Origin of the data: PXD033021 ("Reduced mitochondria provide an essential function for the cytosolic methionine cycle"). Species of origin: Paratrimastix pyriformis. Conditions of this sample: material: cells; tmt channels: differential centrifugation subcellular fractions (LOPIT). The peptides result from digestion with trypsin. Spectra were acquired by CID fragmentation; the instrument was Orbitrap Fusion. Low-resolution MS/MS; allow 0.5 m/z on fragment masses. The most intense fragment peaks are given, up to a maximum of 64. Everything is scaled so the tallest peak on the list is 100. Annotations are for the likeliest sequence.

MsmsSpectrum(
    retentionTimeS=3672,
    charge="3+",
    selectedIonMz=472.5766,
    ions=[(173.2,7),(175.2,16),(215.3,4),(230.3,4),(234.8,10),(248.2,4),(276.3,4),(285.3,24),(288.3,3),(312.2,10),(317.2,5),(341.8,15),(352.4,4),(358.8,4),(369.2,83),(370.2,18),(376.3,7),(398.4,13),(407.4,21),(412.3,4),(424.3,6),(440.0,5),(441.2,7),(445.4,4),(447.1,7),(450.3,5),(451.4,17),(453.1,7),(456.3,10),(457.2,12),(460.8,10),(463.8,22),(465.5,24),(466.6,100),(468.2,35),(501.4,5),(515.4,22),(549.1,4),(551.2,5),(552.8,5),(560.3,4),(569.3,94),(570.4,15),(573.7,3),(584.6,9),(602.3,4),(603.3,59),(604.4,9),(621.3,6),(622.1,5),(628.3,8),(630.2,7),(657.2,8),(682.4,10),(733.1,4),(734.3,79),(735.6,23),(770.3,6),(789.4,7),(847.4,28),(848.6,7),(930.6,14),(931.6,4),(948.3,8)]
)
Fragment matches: [(175.2, "y1"), (312.2, "y2"), (369.2, "y3"), (468.2, "y4"), (234.8, "y4^2"), (569.3, "y5"), (285.3, "y5^2"), (682.4, "y6"), (341.8, "y6^2"), (407.4, "y7^2"), (603.3, "b3"), (734.3, "b4"), (847.4, "b5"), (424.3, "b5^2"), (552.8, "b8^2"), (621.3, "b9^2"), (450.3, "y4-H2O"), (398.4, "y7-H2O^2"), (515.4, "b7-H2O^2"), (466.6, "prec-H2O^3"), (370.2, "y3 isotope"), (570.4, "y5 isotope"), (604.4, "b3 isotope"), (848.6, "b5 isotope")]
Putative IDs:
  (tmt)-EEDMLTVGHR: 99%
Chemical formula: C56[13C]4H99N16[15N]O20S; Monoisotopic mass: 1414.7078 Da; Precursor mass error: +0.2 ppm; Intensity explained: 70%; Backbone bonds with an ion: 7 of 9; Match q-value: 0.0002; Protein match: Xanthine dehydrogenase (PAPYR_3035, A0ABQ8USU5); Position in protein: 833-842; Organism: Paratrimastix pyriformis; Measured neutral mass: 1414.708 Da; Order not fixed by the main ion series: E1-D3